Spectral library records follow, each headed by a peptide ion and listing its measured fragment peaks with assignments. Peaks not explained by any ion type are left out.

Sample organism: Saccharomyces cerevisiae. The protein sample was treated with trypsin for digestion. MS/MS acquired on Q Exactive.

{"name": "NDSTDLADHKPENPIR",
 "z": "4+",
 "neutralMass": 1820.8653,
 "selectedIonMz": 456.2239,
 "peakList": [[171.076, 7, "ST-H2O internal"], [175.119, 15, "y1"], [189.087, 6, "ST internal"], [193.132, 12, "y3^2"], [201.123, 19, "DL-CO internal"], [202.082, 9, "a2"], [213.050, 6, "b2-NH3"], [217.082, 6, "TD internal"], [229.118, 8, "DL internal"], [230.077, 8, "b2"], [253.092, 12, "DH internal"], [266.160, 12, "HK internal"], [288.202, 8, "y2"], [324.131, 8, "ADH internal"], [363.199, 6, "y6^2"], [385.256, 39, "y3"], [452.223, 10, "ADHK internal"], [495.777, 21, "y8^2"], [499.297, 14, "y4"], [553.293, 8, "y9^2"], [588.806, 14, "y10^2"], [645.349, 6, "y11^2"], [702.862, 10, "y12^2"], [725.393, 100, "y6"], [853.487, 15, "y7"]]}
Confidence in the match: 99%

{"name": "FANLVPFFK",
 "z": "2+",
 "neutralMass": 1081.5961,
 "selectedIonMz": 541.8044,
 "peakList": [[84.081, 19, "imm(K-NH3)"], [86.097, 80, "imm(L/I)"], [87.056, 4, "imm(N)"], [120.081, 100, "imm(F)"], [129.102, 23, "y1-H2O"], [130.086, 8, "y1-NH3"], [147.112, 16, "y1"], [191.118, 25, "a2"], [200.140, 11, "NL-CO internal"], [201.102, 7, "b2-H2O"], [219.112, 8, "b2"], [228.133, 7, "NL internal"], [245.127, 7, "PF internal"], [294.181, 7, "y2"], [538.300, 44, "y4"], [637.366, 7, "y5"], [864.491, 6, "y7"]]}
Confidence in the match: 99%